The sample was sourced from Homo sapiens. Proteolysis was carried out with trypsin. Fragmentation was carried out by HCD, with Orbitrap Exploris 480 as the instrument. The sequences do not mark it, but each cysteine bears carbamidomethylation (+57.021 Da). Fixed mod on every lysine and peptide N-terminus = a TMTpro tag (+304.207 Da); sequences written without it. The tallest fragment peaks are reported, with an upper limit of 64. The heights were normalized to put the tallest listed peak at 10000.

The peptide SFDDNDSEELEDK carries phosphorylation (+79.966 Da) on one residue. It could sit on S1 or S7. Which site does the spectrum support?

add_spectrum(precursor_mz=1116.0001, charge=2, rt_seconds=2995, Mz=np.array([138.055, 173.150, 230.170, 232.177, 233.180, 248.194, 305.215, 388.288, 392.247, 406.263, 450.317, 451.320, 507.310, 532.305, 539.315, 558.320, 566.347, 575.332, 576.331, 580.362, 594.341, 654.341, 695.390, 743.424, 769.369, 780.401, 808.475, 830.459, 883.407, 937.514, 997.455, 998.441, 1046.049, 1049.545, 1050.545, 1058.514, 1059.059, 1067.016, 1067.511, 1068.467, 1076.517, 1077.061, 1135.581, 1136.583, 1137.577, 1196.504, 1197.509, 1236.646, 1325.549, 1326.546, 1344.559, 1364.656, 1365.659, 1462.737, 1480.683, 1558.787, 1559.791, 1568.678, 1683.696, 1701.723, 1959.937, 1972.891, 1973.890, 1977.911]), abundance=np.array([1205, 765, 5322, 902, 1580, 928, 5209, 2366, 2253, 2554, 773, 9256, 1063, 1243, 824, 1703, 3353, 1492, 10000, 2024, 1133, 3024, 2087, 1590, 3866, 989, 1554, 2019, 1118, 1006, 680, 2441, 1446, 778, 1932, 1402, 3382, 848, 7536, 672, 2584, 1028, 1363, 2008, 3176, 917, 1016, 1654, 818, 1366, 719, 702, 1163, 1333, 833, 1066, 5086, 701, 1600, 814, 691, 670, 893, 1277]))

It is S7, and not S1, that fits b3+ at 654.341, b4+ at 769.369 and b6+ at 998.441. The modification is on S7: SFDDNDS[Phospho]EELEDK.

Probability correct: 99%
Interpreted peaks:
m/z 305.215: whole tag
m/z 392.247: b1+
m/z 451.320: y1+
m/z 539.315: b2+
m/z 566.347: y2+
m/z 654.341: b3+
m/z 695.390: y3+
m/z 769.369: b4+
m/z 808.475: y4+
m/z 883.407: b5+
m/z 937.514: y5+
m/z 998.441: b6+
m/z 1067.016: p-H3PO4++
m/z 1135.581: y7-H3PO4+
m/z 1196.504: b8-H3PO4+
m/z 1197.509: b8-H3PO4+ isotope
m/z 1325.549: b9-H3PO4+
m/z 1364.656: y9-H3PO4+
m/z 1365.659: y9-H3PO4+ isotope